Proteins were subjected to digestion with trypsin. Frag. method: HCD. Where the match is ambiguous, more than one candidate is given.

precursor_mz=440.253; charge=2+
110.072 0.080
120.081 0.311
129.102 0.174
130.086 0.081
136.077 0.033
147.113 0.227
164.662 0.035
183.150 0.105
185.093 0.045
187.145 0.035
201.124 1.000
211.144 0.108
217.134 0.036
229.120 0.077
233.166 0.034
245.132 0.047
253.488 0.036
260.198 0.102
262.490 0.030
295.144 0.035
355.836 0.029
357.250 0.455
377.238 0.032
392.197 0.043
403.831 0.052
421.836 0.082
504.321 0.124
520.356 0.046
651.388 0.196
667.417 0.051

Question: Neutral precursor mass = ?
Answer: Mass (neutral) 878.491 Da, computed as (m/z − 1.00728) × 2.

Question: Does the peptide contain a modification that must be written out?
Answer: Modifications to report: none.

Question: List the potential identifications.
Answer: DIFFPIK
Confidence in the match: confident, 99%
Could also be: none close

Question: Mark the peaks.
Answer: y1 +K = 147.113; y2 +I = 260.198; y3 +P = 357.250; y4 +F = 504.321; y5 +F = 651.388; b2 +DI = 229.120; y1-H2O = 129.102; y1-NH3 = 130.086; a2 = 201.124; int(PI-CO) = 183.150; int(PI) = 211.144; int(FP-CO) = 217.134; int(FP) = 245.132; int(FF) = 295.144; int(FFP) = 392.197; immonium F = 120.081

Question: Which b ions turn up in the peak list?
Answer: b2.

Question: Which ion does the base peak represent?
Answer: At m/z 201.124 the ion is a2, which denotes the first 2 residues (DI), charge 1+, minus CO.

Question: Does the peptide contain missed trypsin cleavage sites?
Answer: None.

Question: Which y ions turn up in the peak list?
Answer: y1, y2, y3, y4 and y5.